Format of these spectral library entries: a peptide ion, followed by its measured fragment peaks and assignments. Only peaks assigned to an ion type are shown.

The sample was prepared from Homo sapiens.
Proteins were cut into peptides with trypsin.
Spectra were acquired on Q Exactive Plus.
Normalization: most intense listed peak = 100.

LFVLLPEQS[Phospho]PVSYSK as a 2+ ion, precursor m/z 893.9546
120.081	14	imm F
129.101	4	y1-H2O
147.112	4	y1
185.165	6	int. VL-CO
199.107	2	int. PE-CO
199.180	5	int. LL-CO
213.159	16	int. VL
219.149	6	int. FV-CO
227.101	4	int. PE
227.175	13	int. LL
233.164	31	a2
247.143	12	int. FV
261.159	86	b2
326.243	13	int. VLL
355.160	7	int. PEQ
360.227	97	b3
397.206	6	y3
424.179	10	y7^2
445.317	17	a4
473.311	31	b4
484.238	12	y4
552.269	9	y10-H3PO4^2
601.257	17	y10^2
680.358	45	y6
1103.532	100	y10-H3PO4
1201.508	52	y10
1216.621	11	y11-H3PO4
Conf.: 99%